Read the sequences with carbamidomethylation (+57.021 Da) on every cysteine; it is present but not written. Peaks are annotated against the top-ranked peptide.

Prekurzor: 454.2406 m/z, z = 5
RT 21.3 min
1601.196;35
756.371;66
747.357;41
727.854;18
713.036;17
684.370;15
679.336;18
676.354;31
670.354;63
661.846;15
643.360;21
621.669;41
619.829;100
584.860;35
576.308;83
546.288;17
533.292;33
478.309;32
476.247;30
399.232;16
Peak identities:
| m/z | ion |
|---|---|
| 476.25 | y7++ |
| 576.31 | y9++ +SL |
| 619.83 | y10++ +S |
| 670.35 | y11++ +T |
| 727.85 | y12++ +D |
| 756.37 | y13++ +G |
| 643.36 | b6 |
| 661.85 | y11-NH3++ |
| 747.36 | y13-H2O++ |
| 399.23 | int(KAQA) |
Proposed peptides: {"LMKAQALGDTSSLEFMRGRR": "good, 90%"}
Calculated monoisotopic mass: 2266.1674 Da
Precursor mass error: -0.4 ppm
Intensity explained: 62%
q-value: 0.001
Precursor neutral mass: 2266.167 Da
Residues the ladder does not order: L1-A6, S12-L13, E14-R20

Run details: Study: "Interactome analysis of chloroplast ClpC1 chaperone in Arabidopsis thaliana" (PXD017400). Species: Arabidopsis thaliana. Strep-Tactin XT affinity purification, SDS-PAGE, 6 gel slices per lane, in-gel trypsin digestion, nanoLC C18 100 min gradient, Q Exactive data-dependent MS/MS. Sample conditions: material: rosette leaf, StrepTactin affinity eluate. The protease here was trypsin. Measured on Q Exactive.